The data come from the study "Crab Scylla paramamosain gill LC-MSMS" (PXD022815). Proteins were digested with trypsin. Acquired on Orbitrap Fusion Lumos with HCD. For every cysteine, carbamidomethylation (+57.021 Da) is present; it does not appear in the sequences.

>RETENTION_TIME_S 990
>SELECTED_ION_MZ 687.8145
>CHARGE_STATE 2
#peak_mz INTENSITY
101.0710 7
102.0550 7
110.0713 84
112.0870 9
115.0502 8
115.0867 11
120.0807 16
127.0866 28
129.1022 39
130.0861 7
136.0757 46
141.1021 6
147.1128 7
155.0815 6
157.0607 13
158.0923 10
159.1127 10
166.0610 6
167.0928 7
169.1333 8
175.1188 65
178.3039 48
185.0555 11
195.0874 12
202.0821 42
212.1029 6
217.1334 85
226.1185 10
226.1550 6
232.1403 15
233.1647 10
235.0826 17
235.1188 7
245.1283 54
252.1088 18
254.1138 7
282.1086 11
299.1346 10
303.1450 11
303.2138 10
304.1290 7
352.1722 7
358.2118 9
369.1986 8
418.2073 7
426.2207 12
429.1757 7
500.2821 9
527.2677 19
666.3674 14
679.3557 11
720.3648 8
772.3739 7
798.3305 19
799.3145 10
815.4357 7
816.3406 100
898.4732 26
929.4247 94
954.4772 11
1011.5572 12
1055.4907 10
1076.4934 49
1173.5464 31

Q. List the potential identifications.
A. SNPFIECTGHGR
Probability correct: 99%

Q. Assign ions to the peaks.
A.
  816.3406 y7+
  929.4247 y8+
  217.1334 int(PF-CO)
  110.0713 Imm-H
  175.1188 y1+
  245.1283 int(PF)
  1076.4934 y9+
  202.0821 b2+
  1173.5464 y10+
  798.3305 y7-H2O+
  527.2677 y5+
  252.1088 int(GHG)
  120.0807 Imm-F
  232.1403 y2+
  195.0874 int(GH)
  426.2207 y4+
  185.0555 b2-NH3+
  282.1086 b3-NH3+
  299.1346 b3+
  799.3145 y7-NH3+
  158.0923 y1-NH3+
  112.0870 Imm-R-NH3
  358.2118 int(PFI)
  369.1986 y3+
  352.1722 y3-NH3+
  102.0550 Imm-E
  167.0928 int(GH-CO)
  429.1757 b4-NH3+
  212.1029 int(NP)

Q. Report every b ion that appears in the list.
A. b2 and b3.

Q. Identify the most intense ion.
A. Peak at m/z 816.3406, assigned y7+: the last 7 residues (ECTGHGR), charge 1+.

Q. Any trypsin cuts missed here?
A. No missed cleavages.